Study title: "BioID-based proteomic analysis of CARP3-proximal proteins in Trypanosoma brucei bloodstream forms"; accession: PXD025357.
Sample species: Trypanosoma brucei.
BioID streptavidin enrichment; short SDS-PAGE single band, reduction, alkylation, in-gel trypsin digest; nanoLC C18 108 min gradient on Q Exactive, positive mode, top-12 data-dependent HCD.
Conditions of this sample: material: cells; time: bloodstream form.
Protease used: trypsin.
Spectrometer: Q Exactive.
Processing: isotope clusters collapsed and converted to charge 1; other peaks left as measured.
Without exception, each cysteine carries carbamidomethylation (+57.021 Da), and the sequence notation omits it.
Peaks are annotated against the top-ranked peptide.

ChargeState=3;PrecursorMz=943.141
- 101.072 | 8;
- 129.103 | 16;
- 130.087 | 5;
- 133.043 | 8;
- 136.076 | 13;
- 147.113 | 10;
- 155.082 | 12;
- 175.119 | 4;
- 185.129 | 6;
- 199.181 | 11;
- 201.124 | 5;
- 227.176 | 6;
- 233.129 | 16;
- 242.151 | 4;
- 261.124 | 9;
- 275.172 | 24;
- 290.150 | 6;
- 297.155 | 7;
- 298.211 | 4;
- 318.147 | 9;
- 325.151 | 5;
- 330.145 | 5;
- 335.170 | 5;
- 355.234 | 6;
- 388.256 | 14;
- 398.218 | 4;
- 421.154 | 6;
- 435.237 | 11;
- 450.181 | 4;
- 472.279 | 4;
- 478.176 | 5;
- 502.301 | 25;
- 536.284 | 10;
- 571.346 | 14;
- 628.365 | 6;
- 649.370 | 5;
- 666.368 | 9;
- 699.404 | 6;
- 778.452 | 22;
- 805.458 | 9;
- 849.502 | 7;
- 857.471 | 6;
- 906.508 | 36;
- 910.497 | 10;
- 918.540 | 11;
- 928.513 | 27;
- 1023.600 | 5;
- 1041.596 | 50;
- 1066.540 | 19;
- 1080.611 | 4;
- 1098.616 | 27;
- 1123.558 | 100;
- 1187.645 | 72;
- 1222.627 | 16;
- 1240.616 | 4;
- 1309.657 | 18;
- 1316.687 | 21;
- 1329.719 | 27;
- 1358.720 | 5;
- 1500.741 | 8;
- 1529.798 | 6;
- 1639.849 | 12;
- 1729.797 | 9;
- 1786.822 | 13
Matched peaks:
ion	m/z
y(11)	1123.558
b(11)	1041.596
y(9)	906.508
b(12)	1098.616
b(10)	928.513
y(5)	502.301
y(3)	275.172
y(7)	778.452
y(10)	1066.540
y(13)	1309.657
int PY-CO	233.129
y(12)	1222.627
y(1)-H2O	129.103
b(5)	571.346
y(4)	388.256
y(17)	1786.822
Y immonium	136.076
int GP	155.082
y(1)	147.113
b(10)-H2O	910.497
y(16)	1729.797
int GPY	318.147
int PY	261.124
b(15)-H2O	1500.741
C(cam) immonium	133.043
b(7)	699.404
int PYC	421.154
int AI	185.129
b(6)	628.365
b(9)	857.471
y(2)-NH3	201.124
y(1)-NH3	130.087
int GPYC	478.176
b(4)	472.279
b(12)-H2O	1080.611
int AIG	242.151
Proposed sequence: KTLEVGAGTAIGPYCSVGCGALYNLGAK
Confidence in the match: confident
Modified residues: only the fixed ones
Protein: Voltage-dependent anion-selective channel (25N14.5, Q586M2)
Measured neutral mass: 2826.401 Da
Residues the ladder does not order: K1-E4, G8-T9, P13-C15, G20-A21, L22-Y23, G26-A27